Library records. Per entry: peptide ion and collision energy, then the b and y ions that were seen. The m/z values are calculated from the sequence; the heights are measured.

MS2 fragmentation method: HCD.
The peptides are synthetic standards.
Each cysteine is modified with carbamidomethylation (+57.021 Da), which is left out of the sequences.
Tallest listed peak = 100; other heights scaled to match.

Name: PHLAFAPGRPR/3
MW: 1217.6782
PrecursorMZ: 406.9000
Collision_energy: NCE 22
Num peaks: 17
175.119 1 y1
235.119 35 b2
272.172 1 y2
291.677 3 y5²⁺
327.196 2 y6²⁺
348.203 3 b3
400.730 6 y7²⁺
419.240 1 b4
436.248 31 y8²⁺
474.264 1 b9²⁺
492.791 100 y9²⁺
561.320 21 y10²⁺
566.309 4 b5
582.347 3 y5
637.346 1 b6
653.384 1 y6
871.490 1 y8

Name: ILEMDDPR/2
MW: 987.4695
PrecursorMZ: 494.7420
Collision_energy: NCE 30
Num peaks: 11
175.119 8 y1
227.175 16 b2
272.172 100 y2
356.218 5 b3
387.199 2 y3
487.258 1 b4
502.226 2 y4
602.285 1 b5
633.266 9 y5
762.309 32 y6
875.393 11 y7

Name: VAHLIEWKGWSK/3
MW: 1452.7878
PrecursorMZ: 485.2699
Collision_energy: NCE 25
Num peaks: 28
147.113 7 y1
171.113 17 b2
234.145 7 y2
239.126 1 y4²⁺
303.174 6 y5²⁺
308.172 23 b3
332.195 2 b6²⁺
396.214 71 y6²⁺
420.224 2 y3
421.256 11 b4
425.235 1 b7²⁺
460.735 4 y7²⁺
477.246 46 y4
489.282 3 b8²⁺
517.277 17 y8²⁺
534.340 11 b5
573.819 39 y9²⁺
605.341 12 y5
610.832 2 b10²⁺
642.348 100 y10²⁺
654.348 4 b11²⁺
663.382 33 b6
677.867 46 y11²⁺
791.420 8 y6
849.462 9 b7
920.462 7 y7
1033.547 8 y8
1146.631 4 y9

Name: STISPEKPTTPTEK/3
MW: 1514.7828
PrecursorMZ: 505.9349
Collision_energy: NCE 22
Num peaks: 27
147.113 1 y1
189.087 27 b2
237.632 1 y4²⁺
276.155 1 y2
288.155 1 y5²⁺
302.171 4 b3
372.200 1 b7²⁺
377.203 1 y3
387.206 4 y7²⁺
389.203 7 b4
451.253 1 y8²⁺
471.251 1 b9²⁺
474.256 3 y4
515.774 1 y9²⁺
564.301 54 y10²⁺
575.304 1 y5
607.817 98 y11²⁺
615.298 1 b6
664.359 100 y12²⁺
676.351 1 y6
685.346 1 b13²⁺
714.883 4 y13²⁺
743.393 1 b7
773.404 5 y7
901.499 1 y8
1042.542 1 b10
1127.594 1 y10

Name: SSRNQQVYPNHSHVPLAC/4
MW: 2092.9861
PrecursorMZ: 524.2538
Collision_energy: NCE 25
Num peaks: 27
179.048 100 y1
250.086 25 y2
287.141 3 b5²⁺
351.170 14 b6²⁺
392.195 5 y7²⁺
400.704 7 b7²⁺
445.215 7 b4
460.222 19 y4
482.236 4 b8²⁺
512.575 7 b13³⁺
545.598 23 b14³⁺
559.291 5 y5
566.272 13 y10²⁺
573.274 6 b5
577.948 20 b15³⁺
615.643 54 b16³⁺
639.322 25 b17³⁺
647.803 21 y11²⁺
696.350 3 y6
697.338 8 y12²⁺
701.333 8 b6
761.367 7 y13²⁺
768.359 28 b13²⁺
783.382 3 y7
800.401 5 b7
817.893 52 b14²⁺
922.961 6 b16²⁺

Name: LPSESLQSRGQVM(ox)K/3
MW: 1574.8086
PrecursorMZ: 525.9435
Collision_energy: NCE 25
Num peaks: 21
147.113 4 y1
211.144 14 b2
294.148 2 y2
298.176 2 b3
393.217 1 y3
411.219 1 y7²⁺
427.219 1 b4
475.248 1 y8²⁺
514.251 1 b5
521.275 1 y4
531.790 3 y9²⁺
575.306 16 y10²⁺
578.297 1 y5
592.307 2 b11²⁺
639.827 14 y11²⁺
641.841 2 b12²⁺
683.343 100 y12²⁺
715.359 2 b13²⁺
731.870 80 y13²⁺
821.430 1 y7
949.488 1 y8

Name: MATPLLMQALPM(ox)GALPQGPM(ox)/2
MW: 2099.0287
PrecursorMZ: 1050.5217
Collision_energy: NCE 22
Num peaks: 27
263.106 16 y2
304.133 1 b3
320.127 21 y3
448.186 2 y4
514.269 2 b5
545.239 100 y5
627.353 6 b6
658.323 10 y6
729.360 1 y7
758.394 6 b7
786.381 3 y8
886.453 5 b8
933.417 1 y9
957.490 15 b9
1030.470 83 y10
1070.574 49 b10
1143.554 9 y11
1214.591 3 y12
1314.662 1 b12
1342.649 3 y13
1371.683 1 b13
1442.720 5 b14
1473.690 3 y14
1555.804 21 b15
1586.774 1 y15
1780.916 2 b17
1837.937 2 b18

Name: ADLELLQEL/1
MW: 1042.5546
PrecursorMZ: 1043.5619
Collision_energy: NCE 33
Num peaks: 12
132.102 14 y1
187.071 5 b2
261.145 4 y2
300.155 63 b3
389.203 8 y3
429.198 100 b4
502.287 3 y4
542.282 75 b5
615.371 1 y5
655.366 15 b6
783.425 3 b7
912.467 3 b8

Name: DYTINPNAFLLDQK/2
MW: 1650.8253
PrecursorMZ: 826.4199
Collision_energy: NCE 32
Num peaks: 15
147.113 7 y1
275.171 12 y2
279.098 43 b2
380.145 56 b3
390.198 18 y3
493.229 3 b4
503.282 21 y4
523.287 7 y9²⁺
616.366 21 y5
763.435 13 y6
834.472 16 y7
1045.568 100 y9
1159.611 38 y10
1272.695 10 y11
1373.742 3 y12

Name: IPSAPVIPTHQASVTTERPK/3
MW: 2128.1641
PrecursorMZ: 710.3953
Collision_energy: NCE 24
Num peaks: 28
147.113 3 y1
211.144 11 b2
244.166 4 y2
298.176 7 b3
369.213 22 b4
400.267 2 y3
507.293 2 b10²⁺
558.804 2 y10²⁺
565.334 4 b6
571.322 6 b11²⁺
606.840 4 b12²⁺
627.333 3 y11²⁺
630.357 3 y5
650.356 3 b13²⁺
678.419 4 b7
726.384 24 y13²⁺
731.405 7 y6
782.926 6 y14²⁺
830.473 2 y7
832.460 4 y15²⁺
880.986 100 y16²⁺
916.505 11 y17²⁺
917.505 12 y8
960.021 38 y18²⁺
988.542 6 y9
1008.547 14 y19²⁺
1116.601 2 y10
1451.760 2 y13

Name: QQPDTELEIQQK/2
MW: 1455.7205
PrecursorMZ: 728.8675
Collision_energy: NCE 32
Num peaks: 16
147.113 13 y1
257.124 50 b2
275.171 12 y2
403.230 18 y3
469.204 3 b4
516.314 30 y4
600.809 33 y10²⁺
645.357 23 y5
758.441 27 y6
812.378 1 b7
887.483 15 y7
941.421 1 b8
988.531 23 y8
1054.505 5 b9
1103.558 14 y9
1200.611 100 y10

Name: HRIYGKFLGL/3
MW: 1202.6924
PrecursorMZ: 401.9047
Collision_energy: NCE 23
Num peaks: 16
132.102 98 y1
147.587 8 b2²⁺
189.123 73 y2
204.129 9 b3²⁺
285.661 12 b4²⁺
294.167 10 b2
378.219 24 b6²⁺
449.276 5 y4
451.753 46 b7²⁺
508.295 100 b8²⁺
533.824 14 y9²⁺
536.806 77 b9²⁺
570.315 13 b4
634.392 9 y6
755.431 10 b6
797.456 7 y7